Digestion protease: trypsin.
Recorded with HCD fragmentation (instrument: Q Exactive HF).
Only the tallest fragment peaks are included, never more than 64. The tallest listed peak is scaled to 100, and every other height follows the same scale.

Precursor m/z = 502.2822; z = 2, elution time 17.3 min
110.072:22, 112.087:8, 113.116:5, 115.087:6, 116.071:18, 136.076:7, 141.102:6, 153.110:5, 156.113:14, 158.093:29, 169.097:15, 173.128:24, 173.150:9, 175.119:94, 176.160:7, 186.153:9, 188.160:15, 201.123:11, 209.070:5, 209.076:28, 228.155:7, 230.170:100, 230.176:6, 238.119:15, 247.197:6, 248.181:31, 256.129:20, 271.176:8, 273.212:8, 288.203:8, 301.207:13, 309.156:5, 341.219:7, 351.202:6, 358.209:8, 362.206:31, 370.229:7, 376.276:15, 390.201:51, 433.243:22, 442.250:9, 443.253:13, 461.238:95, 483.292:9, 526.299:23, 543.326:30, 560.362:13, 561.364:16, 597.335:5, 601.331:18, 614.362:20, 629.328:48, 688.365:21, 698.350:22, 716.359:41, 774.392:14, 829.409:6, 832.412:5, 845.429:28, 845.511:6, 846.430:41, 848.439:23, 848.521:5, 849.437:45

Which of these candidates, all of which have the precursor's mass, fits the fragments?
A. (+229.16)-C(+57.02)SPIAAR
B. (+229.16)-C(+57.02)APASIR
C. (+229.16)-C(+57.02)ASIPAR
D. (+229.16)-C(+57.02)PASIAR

B
Count the b and y ions that match: 3 for A, 8 for B, 5 for C and 3 for D.

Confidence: 95%
Identified fragments: 112.087 = imm(R-NH3) | 141.102 = internal-AP-CO | 158.093 = y1-NH3 | 169.097 = internal-AP | 173.128 = internal-SI-CO | 175.119 = y1 | 201.123 = internal-SI | 230.170 = cleaved tag | 238.119 = internal-PAS-H2O | 256.129 = internal-PAS | 271.176 = y2-NH3 | 288.203 = y2 | 358.209 = y3-NH3 | 362.206 = a1 | 390.201 = b1 | 433.243 = a2 | 461.238 = b2 | 526.299 = y5-NH3 | 543.326 = y5 | 597.335 = y6-NH3 | 601.331 = a4 | 614.362 = y6 | 629.328 = b4 | 688.365 = a5 | 698.350 = b5-H2O | 716.359 = b5